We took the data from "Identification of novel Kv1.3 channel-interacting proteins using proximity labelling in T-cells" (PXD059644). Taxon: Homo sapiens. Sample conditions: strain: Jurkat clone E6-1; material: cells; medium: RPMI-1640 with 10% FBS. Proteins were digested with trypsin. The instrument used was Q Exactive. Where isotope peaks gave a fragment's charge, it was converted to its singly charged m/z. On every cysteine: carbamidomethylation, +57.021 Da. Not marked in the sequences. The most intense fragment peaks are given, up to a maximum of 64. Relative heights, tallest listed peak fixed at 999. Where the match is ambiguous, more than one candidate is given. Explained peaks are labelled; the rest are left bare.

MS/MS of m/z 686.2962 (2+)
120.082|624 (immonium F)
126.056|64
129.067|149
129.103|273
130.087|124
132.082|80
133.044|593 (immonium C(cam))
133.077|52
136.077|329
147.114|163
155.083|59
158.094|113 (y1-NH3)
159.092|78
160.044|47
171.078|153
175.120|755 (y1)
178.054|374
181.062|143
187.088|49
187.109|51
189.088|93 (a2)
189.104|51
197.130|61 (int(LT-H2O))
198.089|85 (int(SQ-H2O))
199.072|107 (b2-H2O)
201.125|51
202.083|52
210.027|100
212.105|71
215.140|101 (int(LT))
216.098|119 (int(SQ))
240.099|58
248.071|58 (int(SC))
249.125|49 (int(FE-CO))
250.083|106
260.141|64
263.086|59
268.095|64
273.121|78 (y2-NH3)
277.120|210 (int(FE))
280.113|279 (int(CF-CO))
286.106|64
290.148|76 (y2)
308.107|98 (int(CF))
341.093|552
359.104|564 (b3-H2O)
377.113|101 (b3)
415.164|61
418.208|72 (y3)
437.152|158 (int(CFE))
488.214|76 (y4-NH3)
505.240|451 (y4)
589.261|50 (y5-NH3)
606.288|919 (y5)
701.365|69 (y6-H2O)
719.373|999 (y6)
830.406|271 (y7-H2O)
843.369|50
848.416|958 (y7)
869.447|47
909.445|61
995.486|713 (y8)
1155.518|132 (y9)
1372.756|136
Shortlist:
#1 ESCFELTSQDR - secure, 99%
Modifications: only the fixed ones
Matched intensity: 70%
Backbone bonds with an ion: 9 of 10
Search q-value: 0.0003
Source protein: Src kinase-associated phosphoprotein 1 (SKAP1, Q86WV1)
Residues: 175-185
Organism: Homo sapiens
Precursor neutral mass: 1370.578 Da
Order not shown by the fragments: E1-S2